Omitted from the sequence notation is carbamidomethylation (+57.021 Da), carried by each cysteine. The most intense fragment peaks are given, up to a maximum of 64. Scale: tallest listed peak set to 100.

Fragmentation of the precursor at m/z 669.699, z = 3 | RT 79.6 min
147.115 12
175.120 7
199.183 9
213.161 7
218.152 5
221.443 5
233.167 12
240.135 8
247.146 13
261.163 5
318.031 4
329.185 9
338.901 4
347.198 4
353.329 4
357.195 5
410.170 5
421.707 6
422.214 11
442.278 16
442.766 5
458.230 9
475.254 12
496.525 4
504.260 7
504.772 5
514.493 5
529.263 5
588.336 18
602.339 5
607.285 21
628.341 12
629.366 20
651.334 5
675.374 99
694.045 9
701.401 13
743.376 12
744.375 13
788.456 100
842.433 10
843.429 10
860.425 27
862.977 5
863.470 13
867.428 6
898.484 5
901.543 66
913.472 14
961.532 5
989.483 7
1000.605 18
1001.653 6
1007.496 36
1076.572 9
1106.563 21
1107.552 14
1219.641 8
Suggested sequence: EKDMALTAFVLISLQEAK [99%]
PTMs: none; Molecular formula: C90H151N21O28S; Explained intensity: 60%; Cleavages seen: 10 of 17; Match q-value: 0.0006; Protein match: Complement C3 (C3, P01024); Species: Homo sapiens; Specificity: one end was not made by the enzyme; Stretches of unproven order: E1-A8
Peaks accounted for: y(1) 147.115, y(2) 218.152, y(3) 347.198, y(4) 475.254, y(5) 588.336, y(6) 675.374, y(7) 788.456, y(8) 901.543, y(9) 1000.605, b(8) 860.425, b(9) 1007.496, b(10) 1106.563, b(11) 1219.641, y(3)-18 329.185, y(4)-17 458.230, y(8)-17^2+ 442.766, b(2)-18 240.135, b(8)-18^2+ 421.707, b(9)-18 989.483, internal VL 213.161, internal FV 247.146

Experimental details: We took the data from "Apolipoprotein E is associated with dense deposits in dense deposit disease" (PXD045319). Sample organism: Homo sapiens. Experimental condition: material: laser-microdissected glomeruli (FFPE kidney biopsy); clinical group: C3 glomerulonephritis. Proteins were proteolysed with trypsin.